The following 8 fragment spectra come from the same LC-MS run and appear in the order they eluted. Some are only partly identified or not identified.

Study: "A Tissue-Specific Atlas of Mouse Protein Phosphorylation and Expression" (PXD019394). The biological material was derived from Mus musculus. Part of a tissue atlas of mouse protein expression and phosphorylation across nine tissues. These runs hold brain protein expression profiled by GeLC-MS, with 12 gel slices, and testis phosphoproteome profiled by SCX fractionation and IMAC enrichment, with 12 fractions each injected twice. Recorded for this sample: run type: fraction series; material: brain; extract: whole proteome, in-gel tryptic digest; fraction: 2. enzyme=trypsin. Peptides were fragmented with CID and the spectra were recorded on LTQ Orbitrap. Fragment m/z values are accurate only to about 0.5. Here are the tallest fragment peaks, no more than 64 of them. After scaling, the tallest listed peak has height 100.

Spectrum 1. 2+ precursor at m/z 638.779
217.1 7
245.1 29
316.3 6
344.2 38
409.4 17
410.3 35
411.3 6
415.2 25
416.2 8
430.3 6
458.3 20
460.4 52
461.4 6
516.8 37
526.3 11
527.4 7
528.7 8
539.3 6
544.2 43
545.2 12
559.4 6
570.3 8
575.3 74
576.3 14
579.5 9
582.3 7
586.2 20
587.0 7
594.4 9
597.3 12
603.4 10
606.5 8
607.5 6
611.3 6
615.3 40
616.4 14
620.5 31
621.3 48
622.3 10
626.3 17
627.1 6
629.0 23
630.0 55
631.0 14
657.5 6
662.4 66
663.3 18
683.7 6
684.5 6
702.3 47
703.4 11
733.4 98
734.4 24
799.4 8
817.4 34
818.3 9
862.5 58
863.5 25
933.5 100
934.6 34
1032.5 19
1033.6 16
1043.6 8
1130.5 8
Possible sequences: {"DEVAEASDPESK": "99%"}
Mods: none | Chemical formula: C51H81N13O25 | From protein: Huntingtin (Htt, P42859) | Organism: Mus musculus
Assignments: 245.1 is b2; 316.3 is a3; 344.2 is b3; 415.2 is b4; 416.2 is b4 iso1; 460.4 is y4; 461.4 is y4 iso1; 516.8 is y10++; 526.3 is b5-H2O; 544.2 is b5; 545.2 is b5 iso1; 575.3 is y5; 576.3 is y5 iso1; 597.3 is b6-H2O; 615.3 is b6; 616.4 is b6 iso1; 630.0 is prec-H2O++; 662.4 is y6; 663.3 is y6 iso1; 702.3 is b7; 703.4 is b7 iso1; 733.4 is y7; 734.4 is y7 iso1; 799.4 is b8-H2O; 817.4 is b8; 818.3 is b8 iso1; 862.5 is y8; 863.5 is y8 iso1; 933.5 is y9; 934.6 is y9 iso1; 1032.5 is y10; 1043.6 is b10; 1130.5 is b11

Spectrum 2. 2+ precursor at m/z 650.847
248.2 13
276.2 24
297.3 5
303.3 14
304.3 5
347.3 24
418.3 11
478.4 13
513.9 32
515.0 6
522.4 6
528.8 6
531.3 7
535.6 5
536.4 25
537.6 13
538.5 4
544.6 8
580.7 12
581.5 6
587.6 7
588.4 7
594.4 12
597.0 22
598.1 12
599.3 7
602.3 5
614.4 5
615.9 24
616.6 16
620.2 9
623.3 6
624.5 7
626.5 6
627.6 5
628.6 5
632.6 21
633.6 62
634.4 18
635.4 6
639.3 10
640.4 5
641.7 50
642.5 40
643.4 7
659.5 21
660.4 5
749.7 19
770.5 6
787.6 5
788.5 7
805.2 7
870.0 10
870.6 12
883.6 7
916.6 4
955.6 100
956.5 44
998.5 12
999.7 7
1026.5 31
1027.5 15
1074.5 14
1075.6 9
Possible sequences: {"IIGTQEQLN[Deamidated]QR": "95%"}
Mods: deamidation on N9 | Chemical formula: C54H93N17O20 | From protein: Spectrin beta chain (Sptbn2, Q68FG2) | Organism: Mus musculus
Assignments: 303.3 is y2; 418.3 is y3; 531.3 is y4; 594.4 is y10++; 614.4 is a6; 624.5 is b6-H2O; 641.7 is prec-H2O++; 659.5 is y5; 660.4 is y5 iso1; 788.5 is y6; 883.6 is b8; 916.6 is y7; 998.5 is b9; 999.7 is b9 iso1; 1074.5 is y9; 1075.6 is y9 iso1

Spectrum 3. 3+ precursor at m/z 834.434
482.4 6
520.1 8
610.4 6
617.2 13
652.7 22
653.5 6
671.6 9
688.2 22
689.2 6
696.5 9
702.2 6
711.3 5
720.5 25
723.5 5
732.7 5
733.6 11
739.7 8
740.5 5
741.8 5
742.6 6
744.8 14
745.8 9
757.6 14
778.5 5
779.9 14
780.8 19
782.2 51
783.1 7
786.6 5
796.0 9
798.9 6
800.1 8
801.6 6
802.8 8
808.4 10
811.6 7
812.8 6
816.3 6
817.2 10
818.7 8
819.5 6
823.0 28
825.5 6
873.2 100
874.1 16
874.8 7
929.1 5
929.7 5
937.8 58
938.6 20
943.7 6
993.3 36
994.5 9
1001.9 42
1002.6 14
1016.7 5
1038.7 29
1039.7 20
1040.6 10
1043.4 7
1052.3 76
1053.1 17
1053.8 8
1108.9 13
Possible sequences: {"VGELTQEAN[Deamidated]ALAAGHPAQAPAINTR": "80%", "VGELTQEANALAAGHPAQ[Deamidated]APAINTR": "10%"}
The peaks do not settle the modification site.
From protein: Spectrin beta chain (Sptbn2, Q68FG2) | Organism: Mus musculus
Assignments (first sequence): 617.2 is y12++; 652.7 is y13++; 671.6 is y6; 688.2 is y14++; 739.7 is y22+++; 742.6 is y7; 744.8 is y15++; 779.9 is y16++; 780.8 is b16++; 873.2 is y18++; 937.8 is y19++; 1001.9 is y20++; 1038.7 is y10; 1039.7 is y10 iso1; 1052.3 is y21++; 1108.9 is y22++

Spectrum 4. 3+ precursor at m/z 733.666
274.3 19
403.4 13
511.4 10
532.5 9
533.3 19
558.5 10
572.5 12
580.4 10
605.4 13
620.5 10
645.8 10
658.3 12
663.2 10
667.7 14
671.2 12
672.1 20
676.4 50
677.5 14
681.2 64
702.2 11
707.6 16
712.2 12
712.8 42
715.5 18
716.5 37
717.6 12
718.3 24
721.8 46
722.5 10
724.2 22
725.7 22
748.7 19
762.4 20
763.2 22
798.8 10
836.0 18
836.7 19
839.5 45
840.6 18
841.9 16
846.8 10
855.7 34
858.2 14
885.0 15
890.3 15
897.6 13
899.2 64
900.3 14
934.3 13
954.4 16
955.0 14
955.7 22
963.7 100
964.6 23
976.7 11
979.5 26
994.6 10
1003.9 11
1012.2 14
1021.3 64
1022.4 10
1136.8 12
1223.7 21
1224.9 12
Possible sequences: not identified

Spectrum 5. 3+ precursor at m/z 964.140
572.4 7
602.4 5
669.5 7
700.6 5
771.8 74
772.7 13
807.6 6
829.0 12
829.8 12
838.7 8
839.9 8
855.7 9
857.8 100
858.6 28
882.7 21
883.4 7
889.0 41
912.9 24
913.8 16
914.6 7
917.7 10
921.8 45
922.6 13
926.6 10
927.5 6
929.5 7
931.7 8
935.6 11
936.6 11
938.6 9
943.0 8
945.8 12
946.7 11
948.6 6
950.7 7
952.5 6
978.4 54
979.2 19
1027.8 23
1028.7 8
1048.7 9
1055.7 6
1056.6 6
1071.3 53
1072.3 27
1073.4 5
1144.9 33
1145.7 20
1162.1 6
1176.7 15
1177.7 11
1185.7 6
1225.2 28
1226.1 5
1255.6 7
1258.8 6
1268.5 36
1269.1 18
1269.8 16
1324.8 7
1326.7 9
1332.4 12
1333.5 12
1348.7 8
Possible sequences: {"LLQSC[Carbamidomethyl]FSVLQGDPQ[Deamidated]AASEEEKPTAQR": "60%", "LLQSC[Carbamidomethyl]FSVLQGDPQAASEEEKPTAQR with an M+1 precursor": "20%", "anything else": "20%"}
The extra dalton could be deamidation or an isotope peak.
Assignments (first sequence): 572.4 is y5; 602.4 is b5; 700.6 is y6; 771.8 is y14++; 857.8 is y16++; 889.0 is y24+++; 921.8 is y17++; 935.6 is b8; 978.4 is y18++; 1048.7 is b9; 1071.3 is y20++; 1144.9 is y21++; 1176.7 is b10; 1177.7 is b10 iso1; 1225.2 is y22++; 1268.5 is y23++; 1348.7 is b12

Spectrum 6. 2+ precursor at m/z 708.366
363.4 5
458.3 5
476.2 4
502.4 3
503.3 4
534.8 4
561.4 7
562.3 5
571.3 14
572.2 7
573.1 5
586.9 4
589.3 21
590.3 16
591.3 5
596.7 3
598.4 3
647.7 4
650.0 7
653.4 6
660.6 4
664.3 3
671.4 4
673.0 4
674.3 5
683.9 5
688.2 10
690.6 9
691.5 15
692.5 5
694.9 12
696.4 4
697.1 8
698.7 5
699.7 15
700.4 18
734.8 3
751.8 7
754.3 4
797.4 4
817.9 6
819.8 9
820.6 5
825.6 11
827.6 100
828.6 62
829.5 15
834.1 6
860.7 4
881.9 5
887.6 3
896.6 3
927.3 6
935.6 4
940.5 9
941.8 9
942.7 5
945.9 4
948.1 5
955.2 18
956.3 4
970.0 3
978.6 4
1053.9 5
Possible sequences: {"C[Carbamidomethyl]N[Deamidated]SLLPLDDIVR": "45%", "anything else": "55%"}
Assignments: 458.3 is b4-H2O; 476.2 is b4; 502.4 is y4; 561.4 is a5; 571.3 is b5-H2O; 589.3 is b5; 699.7 is prec-H2O++; 827.6 is y7; 828.6 is y7 iso1; 940.5 is y8

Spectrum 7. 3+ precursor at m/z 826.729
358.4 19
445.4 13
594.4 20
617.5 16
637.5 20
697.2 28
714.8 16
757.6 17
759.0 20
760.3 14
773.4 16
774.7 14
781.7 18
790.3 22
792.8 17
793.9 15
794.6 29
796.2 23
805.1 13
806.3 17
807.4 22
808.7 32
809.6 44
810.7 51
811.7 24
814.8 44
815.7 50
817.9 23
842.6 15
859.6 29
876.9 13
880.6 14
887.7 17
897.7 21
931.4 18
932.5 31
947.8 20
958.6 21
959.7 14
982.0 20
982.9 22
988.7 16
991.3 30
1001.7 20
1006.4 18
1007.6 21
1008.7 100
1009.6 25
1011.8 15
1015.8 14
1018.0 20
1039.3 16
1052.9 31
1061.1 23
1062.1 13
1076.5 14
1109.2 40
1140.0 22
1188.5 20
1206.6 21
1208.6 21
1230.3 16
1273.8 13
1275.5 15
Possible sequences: {"C[Carbamidomethyl]GVADGEGFLSIWQVNQTASNPK": "90%"}
Mods: carbamidomethylation on C1 | Chemical formula: C107H164N30O36S | From protein: DmX-like protein 2 (Dmxl2, Q8BPN8) | Organism: Mus musculus
Assignments: 445.4 is y4; 617.5 is y6; 697.2 is b13++; 810.7 is b15++; 859.6 is y8; 931.4 is b17++; 958.6 is y9; 959.7 is y9 iso1; 982.0 is b18++; 988.7 is y18++; 1006.4 is b10; 1008.7 is b19-H2O++; 1061.1 is b20++; 1109.2 is b21-H2O++; 1206.6 is b12

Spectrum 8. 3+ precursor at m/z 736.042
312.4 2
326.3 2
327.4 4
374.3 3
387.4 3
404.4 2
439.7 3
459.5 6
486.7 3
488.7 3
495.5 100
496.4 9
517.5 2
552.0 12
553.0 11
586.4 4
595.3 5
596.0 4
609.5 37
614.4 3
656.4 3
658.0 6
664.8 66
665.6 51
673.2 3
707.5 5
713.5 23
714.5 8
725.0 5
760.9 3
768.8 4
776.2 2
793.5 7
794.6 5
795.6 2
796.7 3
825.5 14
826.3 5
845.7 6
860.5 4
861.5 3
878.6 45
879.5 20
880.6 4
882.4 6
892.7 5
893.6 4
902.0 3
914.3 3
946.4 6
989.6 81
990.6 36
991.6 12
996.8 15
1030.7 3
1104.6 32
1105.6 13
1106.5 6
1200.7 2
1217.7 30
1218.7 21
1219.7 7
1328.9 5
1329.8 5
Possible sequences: {"PGGDFGTVFPEIPVEFLQEK": "90%"}
Mods: none | Chemical formula: C104H152N22O31 | From protein: Huntingtin (Htt, P42859) | Organism: Mus musculus
Assignments: 327.4 is b4; 387.4 is y3-NH3; 404.4 is y3; 495.5 is y8++; 517.5 is y4; 552.0 is y9++; 609.5 is b12++; 614.4 is b7-H2O; 658.0 is b13++; 664.8 is y11++; 707.5 is b14++; 713.5 is b8-H2O; 714.5 is b8-H2O iso1; 793.5 is y6; 794.6 is y6 iso1; 845.7 is b16++; 860.5 is b9-H2O; 861.5 is b9-H2O iso1; 878.6 is b9; 879.5 is b9 iso1; 892.7 is y7; 902.0 is b17++; 989.6 is y8; 990.6 is y8 iso1; 1030.7 is b19++; 1104.6 is b11; 1105.6 is b11 iso1; 1217.7 is b12; 1218.7 is b12 iso1; 1328.9 is y11; 1329.8 is y11 iso1